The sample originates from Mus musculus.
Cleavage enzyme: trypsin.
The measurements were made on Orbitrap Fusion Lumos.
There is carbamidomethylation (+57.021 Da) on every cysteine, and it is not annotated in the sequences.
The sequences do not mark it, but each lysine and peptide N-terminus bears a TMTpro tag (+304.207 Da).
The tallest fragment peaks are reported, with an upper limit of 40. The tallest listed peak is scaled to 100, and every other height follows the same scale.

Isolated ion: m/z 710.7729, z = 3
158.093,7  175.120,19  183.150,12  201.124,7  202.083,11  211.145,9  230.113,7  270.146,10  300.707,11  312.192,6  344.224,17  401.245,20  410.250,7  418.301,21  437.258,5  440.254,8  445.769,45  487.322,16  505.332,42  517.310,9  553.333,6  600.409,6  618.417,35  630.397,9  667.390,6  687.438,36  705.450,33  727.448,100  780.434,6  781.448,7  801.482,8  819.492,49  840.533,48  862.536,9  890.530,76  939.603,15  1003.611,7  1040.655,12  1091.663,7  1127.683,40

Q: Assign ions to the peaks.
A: 158.09 [y1-NH3], 175.12 [y1], 183.15 [int(LP-CO)], 201.12 [int(SL)], 202.08 [int(SN)], 211.15 [int(LP)], 230.11 [int(TQ)], 312.19 [int(PLT)], 418.30 [b1], 440.25 [int(PLTQ)], 487.32 [b2-H2O], 505.33 [b2], 517.31 [y4], 553.33 [int(PLTQL)], 600.41 [b3-H2O], 618.42 [b3], 630.40 [y5], 687.44 [b4-H2O], 705.45 [b4], 727.45 [y6], 801.48 [b5-H2O], 819.49 [b5], 840.53 [y7], 862.54 [a6], 890.53 [b6], 939.60 [y8], 1003.61 [b7], 1040.66 [y9], 1127.68 [y10]

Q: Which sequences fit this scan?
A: LSLSNAISTVLPLTQLR
Confidence: high, 90%

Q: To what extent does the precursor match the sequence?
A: Using the theoretical m/z of 710.7654, one obtains an error of +10.5 ppm.

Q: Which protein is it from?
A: Cytoplasmic dynein 1 heavy chain 1 (Dync1h1, Q9JHU4), residues 4573 to 4589.